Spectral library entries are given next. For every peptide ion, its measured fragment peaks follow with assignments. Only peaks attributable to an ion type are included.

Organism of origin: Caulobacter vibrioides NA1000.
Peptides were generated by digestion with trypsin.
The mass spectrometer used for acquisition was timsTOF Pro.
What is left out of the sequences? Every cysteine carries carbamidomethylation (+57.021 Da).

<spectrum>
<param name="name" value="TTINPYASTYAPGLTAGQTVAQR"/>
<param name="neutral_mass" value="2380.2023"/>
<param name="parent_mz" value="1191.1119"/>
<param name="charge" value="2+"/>
<peak_mz>2381.2075 2066.0398 1620.8386 1432.7306 1269.7035 1198.6549 1183.5670 1165.5419 1112.5300 1095.5175 1094.5095 1090.0582 976.5024 931.4951 931.4398 848.4122 830.4553 761.3821 759.4084 743.3743 690.3423 673.3256 574.3348 473.2838 374.2135</peak_mz>
<ab>100 4 1 3 5 14 6 5 4 2 2 1 3 4 1 2 3 3 3 2 3 1 5 1 3</ab>
<ion>"parent" "y20" "y16" "y14" "y13" "y12" "b11" "b11-H2O" "b10" "b10-NH3" "b10-H2O" "y21^2" "y19^2" "y9" "b9-H2O" "b8" "y8" "b7" "y7" "b7-H2O" "b6" "b6-NH3" "y5" "y4" "y3"</ion>
</spectrum>
Certainty: 0.99

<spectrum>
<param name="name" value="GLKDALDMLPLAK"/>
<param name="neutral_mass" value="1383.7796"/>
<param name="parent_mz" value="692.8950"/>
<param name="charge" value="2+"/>
<peak_mz>1384.7880 1214.6823 1197.6544 1086.5834 971.5640 957.5000 929.5078 900.5244 844.4276 787.4313 713.3795 683.9029 672.4128 664.3878 599.3304 598.3568 570.3646 541.3692 527.7846 485.2658 428.2867 414.2381 360.1584 331.2299 315.1671 281.1937</peak_mz>
<ab>100 33 7 8 10 12 4 9 6 15 3 3 7 2 4 11 2 6 2 7 45 9 2 4 2 2</ab>
<ion>"parent" "y11" "y11-NH3" "y10" "y9" "b9" "a9" "y8" "b8" "y7" "b7" "parent-H2O^2" "y6" "y12^2" "y11-NH3^2" "b6" "a6" "y5" "b10^2" "b5" "y4" "b4" "internal-LDM" "y3" "internal-KDA" "b3-H2O"</ion>
</spectrum>
Certainty: 0.99